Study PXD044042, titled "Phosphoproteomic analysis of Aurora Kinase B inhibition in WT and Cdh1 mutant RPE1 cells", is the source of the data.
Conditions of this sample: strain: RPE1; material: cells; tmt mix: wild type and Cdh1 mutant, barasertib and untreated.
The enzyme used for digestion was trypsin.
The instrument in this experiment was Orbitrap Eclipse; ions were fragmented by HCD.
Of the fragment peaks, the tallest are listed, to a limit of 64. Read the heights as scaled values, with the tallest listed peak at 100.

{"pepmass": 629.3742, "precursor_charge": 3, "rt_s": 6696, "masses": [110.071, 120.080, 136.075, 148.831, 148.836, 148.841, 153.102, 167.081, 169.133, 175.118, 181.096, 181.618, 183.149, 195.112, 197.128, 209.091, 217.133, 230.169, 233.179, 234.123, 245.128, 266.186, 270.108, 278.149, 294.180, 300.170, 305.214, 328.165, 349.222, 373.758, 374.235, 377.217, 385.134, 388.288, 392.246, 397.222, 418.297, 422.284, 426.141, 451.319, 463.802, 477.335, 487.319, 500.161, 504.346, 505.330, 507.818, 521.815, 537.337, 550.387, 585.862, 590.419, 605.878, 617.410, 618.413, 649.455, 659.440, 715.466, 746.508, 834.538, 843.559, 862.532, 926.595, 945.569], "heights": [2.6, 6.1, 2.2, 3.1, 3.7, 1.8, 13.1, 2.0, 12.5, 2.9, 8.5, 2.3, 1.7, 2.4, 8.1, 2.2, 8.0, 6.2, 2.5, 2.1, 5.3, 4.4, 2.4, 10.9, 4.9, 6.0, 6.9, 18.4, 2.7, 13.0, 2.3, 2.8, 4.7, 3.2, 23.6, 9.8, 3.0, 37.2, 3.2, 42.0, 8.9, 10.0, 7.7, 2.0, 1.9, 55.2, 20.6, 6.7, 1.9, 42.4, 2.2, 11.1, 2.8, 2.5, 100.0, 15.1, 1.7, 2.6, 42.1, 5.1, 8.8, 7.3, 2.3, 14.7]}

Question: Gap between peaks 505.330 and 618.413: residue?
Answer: The distance between the peaks is 113.083, which fits the residue mass of leucine or isoleucine (L/I), 113.084.

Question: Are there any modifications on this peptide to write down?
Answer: Yes, the following: a TMTpro tag on the N-terminus, phosphorylation on T6 and a TMTpro tag on K11.

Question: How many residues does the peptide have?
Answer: The peptide is 11 residues long.

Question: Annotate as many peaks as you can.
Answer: 451.319 [y1], 550.387 [y2], 649.455 [y3], 746.508 [y4], 373.758 [y4++], 843.559 [y5], 422.284 [y5++], 392.246 [b1], 505.330 [b2], 618.413 [b3], 715.466 [b4], 862.532 [b5], 926.595 [y6-H3PO4], 463.802 [y6-H3PO4++], 537.337 [y7-H3PO4++], 585.862 [y8-H3PO4++], 487.319 [b2-H2O], 945.569 [b6-H3PO4], 477.335 [a2], 590.419 [a3], 834.538 [a5], 169.133 [internal PV-CO], 195.112 [internal PP], 197.128 [internal PV], 217.133 [internal PF-CO], 245.128 [internal PF], 294.180 [internal PPV], 426.141 [internal PFT[+79.9663]], 120.080 [F immonium], 305.214 [intact tag]

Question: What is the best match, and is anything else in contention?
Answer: [+304.2071]-SILPFT[+79.9663]PPVVK[+304.2071] (prob. 0.99)

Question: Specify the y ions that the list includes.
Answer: y1, y2, y3, y4 and y5.